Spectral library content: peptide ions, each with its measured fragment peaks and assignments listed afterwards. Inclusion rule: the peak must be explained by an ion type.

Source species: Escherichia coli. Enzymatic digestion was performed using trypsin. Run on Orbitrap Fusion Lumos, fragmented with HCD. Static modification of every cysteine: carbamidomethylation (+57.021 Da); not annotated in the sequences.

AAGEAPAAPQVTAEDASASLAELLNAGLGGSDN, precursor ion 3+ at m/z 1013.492
248.088 32 y2+
258.109 17 internal AGE
317.110 26 y3-H2O+
329.146 14 b4+
335.120 17 y3+
372.189 13 a5+
374.132 14 y4-H2O+
392.142 19 y4+
400.184 42 b5+
431.153 17 y5-H2O+
432.137 11 y5-NH3+
449.164 78 y5+
562.250 17 y6+
568.275 32 b7+
619.271 41 y7+
639.312 100 b8+
690.307 23 y8+
786.342 12 y9-H2O+
804.351 59 y9+
899.423 10 y10-H2O+
917.436 37 y10+
963.491 23 b11+
1030.519 10 y11+
1064.538 13 b12+
1135.578 16 b13+
1159.564 17 y12+
1230.602 20 y13+
1264.618 17 b14+
1483.739 11 y16-H2O+
1608.756 10 b18+
1609.768 11 b18+ isotope
Est. probability: 0.99